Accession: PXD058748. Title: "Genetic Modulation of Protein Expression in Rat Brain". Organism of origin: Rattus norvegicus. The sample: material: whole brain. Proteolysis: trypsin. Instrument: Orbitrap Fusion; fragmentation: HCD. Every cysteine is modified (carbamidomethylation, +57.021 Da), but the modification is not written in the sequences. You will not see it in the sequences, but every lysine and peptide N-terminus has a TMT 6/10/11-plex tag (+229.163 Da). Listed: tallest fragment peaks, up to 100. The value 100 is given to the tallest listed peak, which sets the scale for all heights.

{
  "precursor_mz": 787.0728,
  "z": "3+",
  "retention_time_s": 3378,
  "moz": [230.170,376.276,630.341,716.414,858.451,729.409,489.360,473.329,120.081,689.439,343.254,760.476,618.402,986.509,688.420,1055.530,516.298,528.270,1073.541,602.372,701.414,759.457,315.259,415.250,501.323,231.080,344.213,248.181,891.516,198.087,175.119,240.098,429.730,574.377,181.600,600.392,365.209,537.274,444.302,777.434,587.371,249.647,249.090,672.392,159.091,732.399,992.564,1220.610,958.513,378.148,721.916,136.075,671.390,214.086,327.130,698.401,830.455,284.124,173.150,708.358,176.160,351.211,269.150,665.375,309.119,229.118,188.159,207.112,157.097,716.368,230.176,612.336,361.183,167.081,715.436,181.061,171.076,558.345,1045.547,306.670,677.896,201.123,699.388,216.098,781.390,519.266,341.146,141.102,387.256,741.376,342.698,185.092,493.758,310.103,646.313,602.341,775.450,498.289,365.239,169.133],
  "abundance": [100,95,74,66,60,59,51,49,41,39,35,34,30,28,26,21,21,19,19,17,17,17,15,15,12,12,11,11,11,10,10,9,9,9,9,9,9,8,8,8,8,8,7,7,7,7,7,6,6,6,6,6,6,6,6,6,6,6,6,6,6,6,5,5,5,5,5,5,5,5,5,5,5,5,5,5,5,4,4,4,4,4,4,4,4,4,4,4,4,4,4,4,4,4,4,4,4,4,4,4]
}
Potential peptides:
* NATNVEQSFM(ox)TMAAEIK	secure
Mods: oxidation on M10
Monoisotopic mass: 2358.1965 Da
Mass error: +0.0 ppm
Matched intensity: 59%
Backbone bonds with an ion: 16 of 16
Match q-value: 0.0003
Observed mass: 2358.197 Da
Peaks accounted for:
| m/z | ion |
|---|---|
| 120.081 | immonium F |
| 198.087 | internal-TN-18 |
| 201.123 | internal-VE-28 |
| 216.098 | internal-TN |
| 229.118 | internal-VE |
| 230.170 | intact tag |
| 231.080 | internal-M(ox)T-18 |
| 249.090 | internal-M(ox)T |
| 344.213 | b1 |
| 376.276 | y1 |
| 387.256 | a2 |
| 415.250 | b2 |
| 489.360 | y2 |
| 498.289 | b3-18 |
| 516.298 | b3 |
| 600.392 | y3-18 |
| 612.336 | b4-18 |
| 618.402 | y3 |
| 630.341 | b4 |
| 689.439 | y4 |
| 701.414 | a5 |
| 729.409 | b5 |
| 760.476 | y5 |
| 781.390 | prec-17^3+ |
| 830.455 | a6 |
| 858.451 | b6 |
| 891.516 | y6 |
| 958.513 | a7 |
| 986.509 | b7 |
| 992.564 | y7 |
| 1045.547 | a8 |
| 1055.530 | b8-18 |
| 1073.541 | b8 |
| 1220.610 | b9 |